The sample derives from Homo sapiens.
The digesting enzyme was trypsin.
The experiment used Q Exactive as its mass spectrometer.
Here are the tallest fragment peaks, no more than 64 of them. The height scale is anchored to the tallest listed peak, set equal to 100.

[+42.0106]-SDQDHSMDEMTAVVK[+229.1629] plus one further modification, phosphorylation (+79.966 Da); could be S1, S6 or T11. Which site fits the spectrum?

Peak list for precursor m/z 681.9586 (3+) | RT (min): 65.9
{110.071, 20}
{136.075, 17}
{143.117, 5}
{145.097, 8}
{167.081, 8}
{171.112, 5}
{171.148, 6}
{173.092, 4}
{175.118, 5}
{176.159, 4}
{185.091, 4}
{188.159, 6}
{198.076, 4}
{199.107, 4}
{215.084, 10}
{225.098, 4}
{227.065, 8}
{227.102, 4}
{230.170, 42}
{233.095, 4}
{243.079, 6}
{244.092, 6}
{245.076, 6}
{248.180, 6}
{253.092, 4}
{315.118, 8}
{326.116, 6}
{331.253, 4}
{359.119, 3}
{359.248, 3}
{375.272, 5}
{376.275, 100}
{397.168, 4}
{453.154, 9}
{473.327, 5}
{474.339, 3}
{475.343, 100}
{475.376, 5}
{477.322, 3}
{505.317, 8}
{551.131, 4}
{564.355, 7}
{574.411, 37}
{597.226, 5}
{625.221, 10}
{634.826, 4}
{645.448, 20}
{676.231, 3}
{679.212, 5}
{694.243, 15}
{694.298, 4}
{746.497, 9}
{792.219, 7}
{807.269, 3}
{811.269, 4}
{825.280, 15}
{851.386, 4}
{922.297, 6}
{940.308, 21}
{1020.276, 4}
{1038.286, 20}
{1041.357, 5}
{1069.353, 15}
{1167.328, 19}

S6 fits b2 at 245.076 and b5 at 625.221; the alternative, S1, fails to. The site that agrees with y5 at 746.497, b8 at 1038.286 and b9 at 1167.328 is S6 and not T11. Answer: S6 ([+42.0106]-SDQDHS[+79.9663]MDEMTAVVK[+229.1629]).

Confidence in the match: secure, 98%
Annotation:
m/z 110.071: imm(H)
m/z 143.117: internal AV-28
m/z 145.097: internal TA-28
m/z 171.112: internal AV
m/z 173.092: internal TA
m/z 215.084: internal MT-18
m/z 225.098: internal DH-28
m/z 227.065: b2-18
m/z 230.170: whole tag
m/z 233.095: internal MT
m/z 244.092: internal DQ
m/z 245.076: b2
m/z 253.092: internal DH
m/z 359.119: internal DQD
m/z 359.248: y1-17
m/z 376.275: y1
m/z 475.343: y2
m/z 551.131: internal DHS[+79.9663]M
m/z 574.411: y3
m/z 597.226: a5
m/z 625.221: b5
m/z 645.448: y4
m/z 694.243: b6-98
m/z 746.497: y5
m/z 792.219: b6
m/z 825.280: b7-98
m/z 940.308: b8-98
m/z 1020.276: b8-18
m/z 1038.286: b8
m/z 1069.353: b9-98
m/z 1167.328: b9